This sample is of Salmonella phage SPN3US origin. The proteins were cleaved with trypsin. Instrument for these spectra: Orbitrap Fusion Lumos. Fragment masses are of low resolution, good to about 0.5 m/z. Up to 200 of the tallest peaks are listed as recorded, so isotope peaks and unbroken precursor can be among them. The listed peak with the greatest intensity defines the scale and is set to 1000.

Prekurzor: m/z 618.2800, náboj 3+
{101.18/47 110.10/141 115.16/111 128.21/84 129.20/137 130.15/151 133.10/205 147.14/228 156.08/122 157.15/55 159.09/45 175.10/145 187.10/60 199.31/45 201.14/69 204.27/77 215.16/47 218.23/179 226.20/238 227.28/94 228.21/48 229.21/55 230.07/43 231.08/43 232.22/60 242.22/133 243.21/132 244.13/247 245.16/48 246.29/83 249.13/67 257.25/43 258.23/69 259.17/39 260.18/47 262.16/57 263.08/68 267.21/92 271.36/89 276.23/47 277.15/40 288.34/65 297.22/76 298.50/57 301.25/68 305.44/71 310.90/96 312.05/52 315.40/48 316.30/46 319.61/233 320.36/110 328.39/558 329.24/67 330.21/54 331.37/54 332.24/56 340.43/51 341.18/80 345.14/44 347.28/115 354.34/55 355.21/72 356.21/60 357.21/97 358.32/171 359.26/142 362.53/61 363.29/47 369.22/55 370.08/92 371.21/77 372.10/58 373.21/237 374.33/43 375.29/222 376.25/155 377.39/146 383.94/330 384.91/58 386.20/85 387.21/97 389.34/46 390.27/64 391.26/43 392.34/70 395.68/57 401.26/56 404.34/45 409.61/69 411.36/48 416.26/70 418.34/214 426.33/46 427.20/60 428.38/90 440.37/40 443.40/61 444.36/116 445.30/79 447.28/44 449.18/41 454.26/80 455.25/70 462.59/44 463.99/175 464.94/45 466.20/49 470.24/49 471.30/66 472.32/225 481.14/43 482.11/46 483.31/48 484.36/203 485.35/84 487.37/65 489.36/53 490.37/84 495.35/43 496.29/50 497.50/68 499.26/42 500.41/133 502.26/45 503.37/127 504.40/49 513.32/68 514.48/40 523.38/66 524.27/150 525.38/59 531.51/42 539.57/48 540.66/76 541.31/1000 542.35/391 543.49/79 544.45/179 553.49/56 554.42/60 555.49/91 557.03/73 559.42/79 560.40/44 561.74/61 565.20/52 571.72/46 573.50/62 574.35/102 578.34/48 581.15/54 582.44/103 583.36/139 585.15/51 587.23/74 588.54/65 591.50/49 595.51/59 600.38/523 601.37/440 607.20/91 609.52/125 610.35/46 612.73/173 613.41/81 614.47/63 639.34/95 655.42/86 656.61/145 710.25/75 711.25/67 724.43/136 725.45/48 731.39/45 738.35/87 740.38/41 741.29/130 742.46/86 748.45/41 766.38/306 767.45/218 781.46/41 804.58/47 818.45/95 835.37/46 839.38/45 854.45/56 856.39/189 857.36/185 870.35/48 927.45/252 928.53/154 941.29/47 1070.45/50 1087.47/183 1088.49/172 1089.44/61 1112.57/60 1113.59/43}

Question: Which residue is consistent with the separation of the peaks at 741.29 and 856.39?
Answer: A difference of 115.10 is observed; it matches aspartate (D), residue mass 115.03.

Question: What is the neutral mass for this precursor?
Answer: Computed: 1851.818 Da. Method: (m/z − 1.00728) × 3.

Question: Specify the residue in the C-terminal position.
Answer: Lysine, i.e. K.

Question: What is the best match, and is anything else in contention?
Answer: (+42.01)-LRDNPQC(+57.02)ADQEHEAK
Probability correct: 85%
Alternatives: other, 15%

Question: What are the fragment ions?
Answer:
- H immonium, 110.10
- a1, 128.21
- y1-17, 130.15
- y1, 147.14
- b1, 156.08
- y2, 218.23
- b4^2, 271.36
- y3, 347.28
- b6^2, 383.94
- b3, 427.20
- b7^2 or y8^2, 463.99
- y4, 484.36
- y4 isotope, 485.35
- b8-18^2, 490.37
- b4-17, 524.27
- b4-17 isotope, 525.38
- b4, 541.31
- b4 isotope, 542.35
- y9^2, 544.45
- y5, 613.41
- y6, 741.29
- b6, 766.38
- b13^2, 818.45
- y7, 856.39
- y8, 927.45
- y8 isotope, 928.53
- y9, 1087.47
- b9, 1112.57
- b9 isotope, 1113.59

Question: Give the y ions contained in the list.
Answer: y1, y2, y3, y4, y5, y6, y7, y8 and y9.

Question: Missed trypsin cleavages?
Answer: The missed-cleavage count is 1, with no cut after R2.